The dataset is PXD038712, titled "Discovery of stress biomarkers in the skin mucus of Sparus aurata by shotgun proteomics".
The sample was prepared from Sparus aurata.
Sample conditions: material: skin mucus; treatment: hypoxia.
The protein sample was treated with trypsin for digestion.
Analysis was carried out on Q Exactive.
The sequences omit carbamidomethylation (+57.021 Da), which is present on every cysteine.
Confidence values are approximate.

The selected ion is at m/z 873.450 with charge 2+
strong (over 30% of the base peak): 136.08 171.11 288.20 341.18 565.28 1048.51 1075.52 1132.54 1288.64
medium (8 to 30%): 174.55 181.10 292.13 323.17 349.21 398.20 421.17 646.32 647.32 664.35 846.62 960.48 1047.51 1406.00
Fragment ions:
| m/z | ion |
|---|---|
| 171.11 | b2 |
| 341.18 | b4-18 |
| 565.28 | y6 |
| 664.35 | y7 |
| 1075.52 | y11 |
| 1132.54 | y12 |
| 1288.64 | y14 |
Possible peptides:
1. AVTSVGVGPANEVSGSITT (prob. 0.90)
Modified residues: none | Molecular formula: C73H124N20O29 | Monoisotopic mass: 1744.8843 Da | Matched intensity: 46% | Backbone bonds with an ion: 6 of 18 | Measured neutral mass: 1744.885 Da | Residues whose order the peaks leave open: A1-V2, T3-V5, G6-V7, P9-E12, S14-T19